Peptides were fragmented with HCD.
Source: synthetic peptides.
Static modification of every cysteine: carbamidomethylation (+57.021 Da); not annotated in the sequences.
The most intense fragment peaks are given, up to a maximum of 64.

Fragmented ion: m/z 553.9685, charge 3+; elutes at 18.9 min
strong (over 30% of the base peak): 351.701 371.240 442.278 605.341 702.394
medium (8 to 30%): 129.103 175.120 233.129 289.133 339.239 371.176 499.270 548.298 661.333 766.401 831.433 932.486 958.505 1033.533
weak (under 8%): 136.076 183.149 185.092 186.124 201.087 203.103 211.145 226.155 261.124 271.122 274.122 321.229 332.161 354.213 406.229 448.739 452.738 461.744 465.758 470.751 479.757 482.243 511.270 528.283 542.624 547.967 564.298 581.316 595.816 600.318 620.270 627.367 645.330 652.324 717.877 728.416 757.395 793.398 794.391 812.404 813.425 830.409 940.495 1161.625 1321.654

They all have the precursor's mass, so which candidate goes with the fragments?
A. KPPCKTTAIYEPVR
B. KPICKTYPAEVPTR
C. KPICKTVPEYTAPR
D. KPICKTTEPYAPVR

D, i.e. KPICKTTEPYAPVR.

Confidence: very high, 99%
Peak labels: {"immonium Y": 136.08, "y1": 175.12, "int PI-CO": 183.15, "int TT-H2O": 185.09, "y3^2": 186.12, "int TT": 203.10, "int PI": 211.15, "b2": 226.16, "int PY-CO": 233.13, "int PY": 261.12, "int IC": 274.12, "int CK": 289.13, "b3-H2O": 321.23, "int PYA": 332.16, "b3": 339.24, "y6^2": 351.70, "y3-NH3": 354.21, "int PIC": 371.18, "y3": 371.24, "b7-H2O^2": 406.23, "y4": 442.28, "b8-H2O^2": 470.75, "b8^2": 479.76, "b4-NH3": 482.24, "b4": 499.27, "y13^3": 511.27, "b9^2": 528.28, "precursor-H2O^3": 547.97, "precursor-NH3^3": 548.30, "y10^2": 581.32, "int PICKT": 600.32, "y5": 605.34, "b5": 627.37, "b11^2": 645.33, "y11-H2O^2": 652.32, "y11^2": 661.33, "y6": 702.39, "y12^2": 717.88, "b6": 728.42, "y13-H2O^2": 757.40, "y13^2": 766.40, "y7-H2O": 813.43, "y7": 831.43, "y8": 932.49, "b8-H2O": 940.50, "b8": 958.51, "y9": 1033.53, "y10": 1161.63, "y11": 1321.65}